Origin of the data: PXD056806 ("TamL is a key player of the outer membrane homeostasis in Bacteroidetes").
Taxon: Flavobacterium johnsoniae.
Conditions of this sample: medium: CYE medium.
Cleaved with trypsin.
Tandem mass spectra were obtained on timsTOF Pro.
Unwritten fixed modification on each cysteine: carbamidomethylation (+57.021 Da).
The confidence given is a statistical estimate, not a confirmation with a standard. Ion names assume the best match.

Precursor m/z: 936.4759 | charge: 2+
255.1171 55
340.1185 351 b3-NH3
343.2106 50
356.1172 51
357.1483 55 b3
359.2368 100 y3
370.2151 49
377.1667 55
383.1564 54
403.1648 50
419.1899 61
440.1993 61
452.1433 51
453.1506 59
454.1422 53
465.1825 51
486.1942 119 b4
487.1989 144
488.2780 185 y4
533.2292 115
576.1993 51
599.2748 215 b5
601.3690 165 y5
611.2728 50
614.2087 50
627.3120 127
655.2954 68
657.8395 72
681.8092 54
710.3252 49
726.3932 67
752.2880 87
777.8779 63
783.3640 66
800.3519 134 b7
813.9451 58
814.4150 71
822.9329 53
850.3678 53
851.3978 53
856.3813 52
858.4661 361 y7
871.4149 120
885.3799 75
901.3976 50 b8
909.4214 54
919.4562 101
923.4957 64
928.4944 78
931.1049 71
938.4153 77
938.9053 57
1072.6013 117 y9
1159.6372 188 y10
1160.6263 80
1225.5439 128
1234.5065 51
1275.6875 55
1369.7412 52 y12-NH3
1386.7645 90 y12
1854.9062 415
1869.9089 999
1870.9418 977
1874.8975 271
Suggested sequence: NNQELNSTLQEIEIAR - 99%
Mods: none; Chemical formula: C77H130N24O30; Precursor error: -0.7 ppm; Matched intensity: 27%; Cleavages seen: 10 of 15; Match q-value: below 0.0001; Protein match: RND efflux system, outer membrane lipoprotein, NodT family (Fjoh_4409, A5FBL1); Protein's organism: Flavobacterium johnsoniae; Measured neutral mass: 1870.937 Da